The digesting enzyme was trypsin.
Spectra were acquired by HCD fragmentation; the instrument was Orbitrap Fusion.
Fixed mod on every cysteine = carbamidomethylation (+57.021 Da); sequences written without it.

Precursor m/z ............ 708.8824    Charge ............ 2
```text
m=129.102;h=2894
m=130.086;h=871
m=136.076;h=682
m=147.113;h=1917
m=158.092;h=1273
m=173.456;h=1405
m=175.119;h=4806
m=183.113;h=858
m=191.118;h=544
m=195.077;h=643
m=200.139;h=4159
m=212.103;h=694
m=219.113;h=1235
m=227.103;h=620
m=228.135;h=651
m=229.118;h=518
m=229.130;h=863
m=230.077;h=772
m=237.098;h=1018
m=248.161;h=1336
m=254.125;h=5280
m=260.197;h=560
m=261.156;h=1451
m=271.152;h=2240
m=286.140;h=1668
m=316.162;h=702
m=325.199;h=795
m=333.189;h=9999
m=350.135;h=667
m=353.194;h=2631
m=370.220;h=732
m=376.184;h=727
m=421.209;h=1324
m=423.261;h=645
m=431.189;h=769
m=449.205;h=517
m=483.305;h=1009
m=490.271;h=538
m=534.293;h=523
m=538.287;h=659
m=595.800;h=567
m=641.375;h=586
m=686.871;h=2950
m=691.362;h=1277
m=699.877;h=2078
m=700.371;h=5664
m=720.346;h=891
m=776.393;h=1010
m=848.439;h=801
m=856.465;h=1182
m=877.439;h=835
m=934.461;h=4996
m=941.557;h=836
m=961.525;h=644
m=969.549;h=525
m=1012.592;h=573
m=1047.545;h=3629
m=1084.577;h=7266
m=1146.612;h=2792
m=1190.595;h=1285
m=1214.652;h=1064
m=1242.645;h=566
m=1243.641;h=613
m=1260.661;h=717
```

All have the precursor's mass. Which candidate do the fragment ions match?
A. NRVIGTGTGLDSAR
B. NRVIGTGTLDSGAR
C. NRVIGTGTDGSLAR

NRVIGTGTGLDSAR, listed as A. b and y ions that find a matching peak: 15 for A, 11 for B and 11 for C.

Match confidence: very high
Peak annotations: [(158.092, "y1-NH3"), (175.119, "y1"), (229.118, "int(LD)"), (229.130, "y2-NH3"), (254.125, "b2-NH3"), (271.152, "b2"), (286.140, "int(GLD)"), (316.162, "y3-NH3"), (333.189, "y3"), (353.194, "b3-NH3"), (370.220, "b3"), (431.189, "y4-NH3"), (483.305, "b4"), (641.375, "b6"), (699.877, "parent-H2O^2"), (700.371, "parent-NH3^2"), (776.393, "y8"), (856.465, "b9"), (877.439, "y9"), (934.461, "y10"), (941.557, "a10"), (969.549, "b10"), (1047.545, "y11"), (1084.577, "b11"), (1146.612, "y12"), (1214.652, "a13"), (1242.645, "b13"), (1243.641, "b13 13C")]